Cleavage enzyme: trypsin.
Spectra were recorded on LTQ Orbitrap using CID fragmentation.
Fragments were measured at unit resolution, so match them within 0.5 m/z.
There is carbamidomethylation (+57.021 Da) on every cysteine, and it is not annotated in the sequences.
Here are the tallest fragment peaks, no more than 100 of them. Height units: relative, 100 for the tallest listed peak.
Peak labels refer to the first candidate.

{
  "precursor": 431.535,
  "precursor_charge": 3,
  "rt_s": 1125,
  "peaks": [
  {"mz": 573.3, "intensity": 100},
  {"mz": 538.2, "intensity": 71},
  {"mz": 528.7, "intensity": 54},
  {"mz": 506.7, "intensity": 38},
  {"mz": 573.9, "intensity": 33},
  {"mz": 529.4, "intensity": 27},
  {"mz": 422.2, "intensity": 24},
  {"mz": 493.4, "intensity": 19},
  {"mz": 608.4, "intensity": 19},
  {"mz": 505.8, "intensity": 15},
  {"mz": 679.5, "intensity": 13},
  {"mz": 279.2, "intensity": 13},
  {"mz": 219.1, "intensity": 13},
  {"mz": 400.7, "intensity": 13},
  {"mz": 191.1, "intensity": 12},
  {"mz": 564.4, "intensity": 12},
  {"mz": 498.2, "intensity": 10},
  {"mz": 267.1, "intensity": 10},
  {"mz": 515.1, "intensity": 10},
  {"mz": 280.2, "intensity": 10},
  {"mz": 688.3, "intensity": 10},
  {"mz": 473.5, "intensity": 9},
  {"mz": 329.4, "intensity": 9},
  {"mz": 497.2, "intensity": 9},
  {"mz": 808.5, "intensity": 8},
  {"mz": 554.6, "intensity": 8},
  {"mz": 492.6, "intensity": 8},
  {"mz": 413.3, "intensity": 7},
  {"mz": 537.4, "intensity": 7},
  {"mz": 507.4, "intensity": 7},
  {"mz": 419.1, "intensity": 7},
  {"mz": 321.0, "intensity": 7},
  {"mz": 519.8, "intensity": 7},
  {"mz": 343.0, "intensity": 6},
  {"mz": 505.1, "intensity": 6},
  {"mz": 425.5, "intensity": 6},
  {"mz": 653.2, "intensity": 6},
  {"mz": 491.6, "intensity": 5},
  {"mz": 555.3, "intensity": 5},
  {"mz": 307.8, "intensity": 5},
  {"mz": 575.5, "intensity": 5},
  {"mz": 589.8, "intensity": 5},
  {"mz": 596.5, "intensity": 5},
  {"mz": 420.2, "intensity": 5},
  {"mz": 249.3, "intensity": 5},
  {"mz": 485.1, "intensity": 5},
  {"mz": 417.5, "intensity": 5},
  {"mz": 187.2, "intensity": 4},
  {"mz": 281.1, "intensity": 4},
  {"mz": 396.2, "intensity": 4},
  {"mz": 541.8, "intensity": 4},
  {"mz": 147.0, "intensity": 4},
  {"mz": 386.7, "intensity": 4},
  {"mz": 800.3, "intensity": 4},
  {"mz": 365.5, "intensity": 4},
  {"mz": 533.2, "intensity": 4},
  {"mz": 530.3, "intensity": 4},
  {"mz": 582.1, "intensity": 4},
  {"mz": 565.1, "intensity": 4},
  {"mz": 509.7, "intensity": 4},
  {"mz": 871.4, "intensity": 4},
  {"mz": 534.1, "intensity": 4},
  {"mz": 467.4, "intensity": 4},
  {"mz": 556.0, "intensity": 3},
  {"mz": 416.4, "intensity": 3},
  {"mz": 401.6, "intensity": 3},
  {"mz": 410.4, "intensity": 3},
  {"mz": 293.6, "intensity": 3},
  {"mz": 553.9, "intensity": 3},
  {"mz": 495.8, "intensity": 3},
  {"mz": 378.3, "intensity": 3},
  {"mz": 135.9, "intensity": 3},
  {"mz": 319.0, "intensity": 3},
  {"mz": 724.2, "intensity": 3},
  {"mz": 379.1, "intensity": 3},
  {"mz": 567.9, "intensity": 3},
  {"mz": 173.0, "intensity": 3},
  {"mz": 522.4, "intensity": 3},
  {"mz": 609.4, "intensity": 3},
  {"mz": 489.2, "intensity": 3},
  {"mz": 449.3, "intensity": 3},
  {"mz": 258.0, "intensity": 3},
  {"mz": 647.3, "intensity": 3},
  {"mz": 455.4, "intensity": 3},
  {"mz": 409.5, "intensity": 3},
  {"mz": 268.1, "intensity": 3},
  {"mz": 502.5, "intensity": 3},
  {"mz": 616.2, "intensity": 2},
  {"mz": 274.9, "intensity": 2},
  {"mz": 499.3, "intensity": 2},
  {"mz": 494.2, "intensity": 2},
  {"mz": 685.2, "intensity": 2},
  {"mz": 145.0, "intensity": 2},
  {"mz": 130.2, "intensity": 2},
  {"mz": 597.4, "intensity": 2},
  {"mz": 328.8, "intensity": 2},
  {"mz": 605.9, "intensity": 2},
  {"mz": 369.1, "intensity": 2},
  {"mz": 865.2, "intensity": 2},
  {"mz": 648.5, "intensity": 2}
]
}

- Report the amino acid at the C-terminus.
  Lysine, written K.

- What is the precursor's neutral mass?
  In daltons, 1291.583, from (m/z − 1.00728) × 3.

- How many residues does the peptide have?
  Residues: 11.

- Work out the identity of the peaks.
  573.3 y10²⁺, 538.2 y9²⁺, 422.2 y3, 493.4 y4, 608.4 y5, 679.5 y6, 219.1 b2, 400.7 b7²⁺, 191.1 a2, 564.4 y10-H2O²⁺, 473.5 y8²⁺, 808.5 y7, 871.4 b8, 609.4 y5 M+1

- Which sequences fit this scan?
  FAEHEADAFQK
Probability: 99%

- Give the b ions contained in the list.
  b2, b7 and b8.